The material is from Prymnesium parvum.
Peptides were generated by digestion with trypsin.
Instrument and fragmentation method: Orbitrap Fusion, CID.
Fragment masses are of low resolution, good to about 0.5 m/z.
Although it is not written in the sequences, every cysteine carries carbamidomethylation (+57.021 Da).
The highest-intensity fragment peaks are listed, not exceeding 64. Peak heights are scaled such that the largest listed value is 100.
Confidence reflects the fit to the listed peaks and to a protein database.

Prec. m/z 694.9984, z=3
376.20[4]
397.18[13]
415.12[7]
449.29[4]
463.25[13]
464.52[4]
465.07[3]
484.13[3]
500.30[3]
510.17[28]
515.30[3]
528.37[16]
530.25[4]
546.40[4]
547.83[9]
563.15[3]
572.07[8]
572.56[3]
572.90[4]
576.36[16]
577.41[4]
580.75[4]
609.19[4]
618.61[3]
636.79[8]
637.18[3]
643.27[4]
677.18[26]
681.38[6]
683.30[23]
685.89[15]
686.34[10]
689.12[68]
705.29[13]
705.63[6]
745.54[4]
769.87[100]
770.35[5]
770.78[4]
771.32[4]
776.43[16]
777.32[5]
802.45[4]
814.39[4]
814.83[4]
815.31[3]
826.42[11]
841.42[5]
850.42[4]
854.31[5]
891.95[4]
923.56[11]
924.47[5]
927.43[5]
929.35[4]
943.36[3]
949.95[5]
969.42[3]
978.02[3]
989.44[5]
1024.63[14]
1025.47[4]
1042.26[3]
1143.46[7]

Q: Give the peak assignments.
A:
376.20 → y4
463.25 → y5
576.36 → y6
705.29 → y7
776.43 → y8
923.56 → y9
1024.63 → y10
769.87 → y14++
841.42 → y16++
891.95 → y17++
978.02 → y19++
530.25 → b10++
580.75 → b11++
643.27 → b7-H2O
929.35 → b9-NH3
689.12 → precursor-H2O+++
577.41 → y6 13C
777.32 → y8 13C
924.47 → y9 13C
1025.47 → y10 13C

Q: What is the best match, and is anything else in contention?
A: QGDTSGDREITFAEISAASK
Estimated confidence: 0.99
Alternative assignments: -